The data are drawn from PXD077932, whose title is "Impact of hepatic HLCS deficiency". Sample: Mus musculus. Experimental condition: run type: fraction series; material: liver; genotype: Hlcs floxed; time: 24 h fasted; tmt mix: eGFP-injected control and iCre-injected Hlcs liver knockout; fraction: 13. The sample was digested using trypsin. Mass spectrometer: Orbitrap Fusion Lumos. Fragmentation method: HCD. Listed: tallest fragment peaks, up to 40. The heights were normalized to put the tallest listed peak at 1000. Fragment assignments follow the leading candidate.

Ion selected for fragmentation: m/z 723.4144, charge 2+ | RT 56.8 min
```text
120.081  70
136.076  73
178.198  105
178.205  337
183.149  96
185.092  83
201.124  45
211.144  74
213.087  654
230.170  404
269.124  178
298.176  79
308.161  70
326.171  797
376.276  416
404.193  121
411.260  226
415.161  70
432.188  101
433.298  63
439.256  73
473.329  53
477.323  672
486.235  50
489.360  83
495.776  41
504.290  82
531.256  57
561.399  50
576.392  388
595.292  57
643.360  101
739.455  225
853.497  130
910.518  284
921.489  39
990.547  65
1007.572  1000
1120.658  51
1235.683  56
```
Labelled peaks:
* 376.276 = y1 +K[+229.1629]
* 477.323 = y2 +T
* 576.392 = y3 +V
* 739.455 = y4 +Y
* 853.497 = y5 +N
* 910.518 = y6 +G
* 1007.572 = y7 +P
* 504.290 = y7 2+
* 1120.658 = y8 +L
* 1235.683 = y9 +D
* 211.144 = b2 +LP
* 326.171 = b3 +D
* 439.256 = b4 +L
* 990.547 = y7-NH3
* 495.776 = y7-NH3 2+
* 308.161 = b3-H2O
* 183.149 = a2
* 298.176 = a3
* 411.260 = a4
* 185.092 = internal-PD-CO
* 201.124 = internal-VT
* 213.087 = internal-PD
* 269.124 = internal-PGN
* 432.188 = internal-PGNY
* 531.256 = internal-PGNYV
* 136.076 = Imm-Y
* 230.170 = cleaved tag
Likeliest peptide: LPDLPGNYVTK[+229.1629] [confident, 99%]
Theoretical neutral mass: 1444.8129 Da
Explained intensity: 84%
Observed mass: 1444.814 Da
Residues whose order the peaks leave open: L1-P2